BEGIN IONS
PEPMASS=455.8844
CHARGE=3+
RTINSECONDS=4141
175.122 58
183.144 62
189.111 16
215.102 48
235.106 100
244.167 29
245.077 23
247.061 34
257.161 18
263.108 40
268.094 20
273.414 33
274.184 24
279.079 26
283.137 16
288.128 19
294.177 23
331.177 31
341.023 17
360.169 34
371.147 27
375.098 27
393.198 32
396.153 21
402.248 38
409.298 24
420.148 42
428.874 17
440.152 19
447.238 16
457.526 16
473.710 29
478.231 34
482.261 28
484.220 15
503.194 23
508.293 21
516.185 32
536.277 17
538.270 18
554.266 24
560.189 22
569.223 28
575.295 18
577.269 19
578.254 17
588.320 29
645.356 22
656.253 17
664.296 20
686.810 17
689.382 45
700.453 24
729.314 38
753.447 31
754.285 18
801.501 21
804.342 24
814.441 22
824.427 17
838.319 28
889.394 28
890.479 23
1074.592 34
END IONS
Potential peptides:
1) DVDFEATWGAVR - 90%
PTMs: none
Theoretical neutral mass: 1364.6361 Da
Matched intensity: 15%
Cleavages seen: 6 of 11
Protein: Uricase (Uox, P09118)
Residues: 203-214
Species: Rattus norvegicus
Observed mass: 1364.631 Da
Order taken from the database: D1-V2, D3-A6, G9-A10
Peak labels:
y1 175.12
b2 215.10
y6 689.38
y4 402.25
y5 588.32
y2 274.18
y2-17 257.16

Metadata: The origin of the sample is Rattus norvegicus. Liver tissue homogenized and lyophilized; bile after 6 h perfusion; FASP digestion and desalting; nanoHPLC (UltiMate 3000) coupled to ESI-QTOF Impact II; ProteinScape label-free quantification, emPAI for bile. Recorded for this sample: strain: Sprague-Dawley; material: liver tissue. Protease used: trypsin. Instrument: impact II.